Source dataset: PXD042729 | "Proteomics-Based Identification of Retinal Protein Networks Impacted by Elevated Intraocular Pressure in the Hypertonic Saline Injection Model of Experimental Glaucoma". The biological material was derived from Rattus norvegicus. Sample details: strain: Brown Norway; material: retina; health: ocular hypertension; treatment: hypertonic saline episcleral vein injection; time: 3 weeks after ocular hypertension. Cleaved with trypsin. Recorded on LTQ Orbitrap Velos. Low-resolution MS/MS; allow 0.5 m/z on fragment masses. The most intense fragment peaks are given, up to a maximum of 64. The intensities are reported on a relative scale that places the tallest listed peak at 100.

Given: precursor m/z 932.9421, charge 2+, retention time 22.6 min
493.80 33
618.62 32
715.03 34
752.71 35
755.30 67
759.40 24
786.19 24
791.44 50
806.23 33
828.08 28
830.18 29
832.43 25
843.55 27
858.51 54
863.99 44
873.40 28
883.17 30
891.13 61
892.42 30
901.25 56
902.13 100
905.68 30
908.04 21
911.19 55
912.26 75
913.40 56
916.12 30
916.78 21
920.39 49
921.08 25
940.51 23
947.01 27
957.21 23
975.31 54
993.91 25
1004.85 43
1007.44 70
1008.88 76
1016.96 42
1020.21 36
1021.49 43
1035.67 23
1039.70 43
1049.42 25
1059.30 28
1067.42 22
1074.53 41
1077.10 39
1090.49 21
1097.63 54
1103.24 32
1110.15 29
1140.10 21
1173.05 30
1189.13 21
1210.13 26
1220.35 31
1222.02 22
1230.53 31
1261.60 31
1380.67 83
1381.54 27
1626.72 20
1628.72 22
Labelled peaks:
m/z 759.40: b6
m/z 791.44: y7
m/z 858.51: b7
m/z 920.39: y8
m/z 1007.44: y9
m/z 1074.53: b9
m/z 1230.53: b11
m/z 1380.67: y12
m/z 1381.54: y12 13C
Candidate sequences:
1. GWLKC[Carbamidomethyl]NVSEGVAQC[Carbamidomethyl]TR | 0.99
Mods: carbamidomethylation on C5 and carbamidomethylation on C14; Calculated monoisotopic mass: 1863.8720 Da; Precursor error: -1.3 ppm; Neutral mass: 1863.870 Da; Order taken from the database: G1-K4, C5-N6, G10-V11, A12-R16